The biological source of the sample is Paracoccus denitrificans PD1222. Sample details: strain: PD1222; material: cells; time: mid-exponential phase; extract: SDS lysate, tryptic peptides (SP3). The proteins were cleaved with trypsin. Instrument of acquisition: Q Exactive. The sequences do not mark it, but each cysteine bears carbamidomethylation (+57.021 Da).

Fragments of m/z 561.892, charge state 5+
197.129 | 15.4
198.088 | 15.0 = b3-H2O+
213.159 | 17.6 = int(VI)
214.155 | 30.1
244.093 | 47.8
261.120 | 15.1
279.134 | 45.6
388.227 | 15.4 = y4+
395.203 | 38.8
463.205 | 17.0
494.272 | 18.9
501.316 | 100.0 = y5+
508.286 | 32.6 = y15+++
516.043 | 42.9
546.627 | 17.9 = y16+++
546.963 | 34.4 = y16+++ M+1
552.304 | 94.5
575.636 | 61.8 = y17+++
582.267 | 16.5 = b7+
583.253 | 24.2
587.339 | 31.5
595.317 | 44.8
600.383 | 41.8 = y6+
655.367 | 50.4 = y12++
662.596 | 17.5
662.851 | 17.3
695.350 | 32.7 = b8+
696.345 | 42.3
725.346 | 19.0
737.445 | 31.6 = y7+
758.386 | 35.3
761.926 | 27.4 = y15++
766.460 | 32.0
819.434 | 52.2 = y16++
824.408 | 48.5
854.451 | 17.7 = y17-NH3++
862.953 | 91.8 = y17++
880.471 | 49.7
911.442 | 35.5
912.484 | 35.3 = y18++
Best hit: ASGGTAHLMGVVSDGGVHGHIQHVIAAAR (high, 90%)
Calculated mass: 2804.4253 Da | Bond coverage: 11 of 28 | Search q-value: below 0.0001 | Source protein: 2,3-bisphosphoglycerate-independent phosphoglycerate mutase (gpmI, A1B4Z9) | Position in protein: 107-135 | Taxon: Paracoccus denitrificans | Measured neutral mass: 2804.424 Da | Order taken from the database: A1-H7, M9-V11, G15-V17, H18-Q22, A26-R29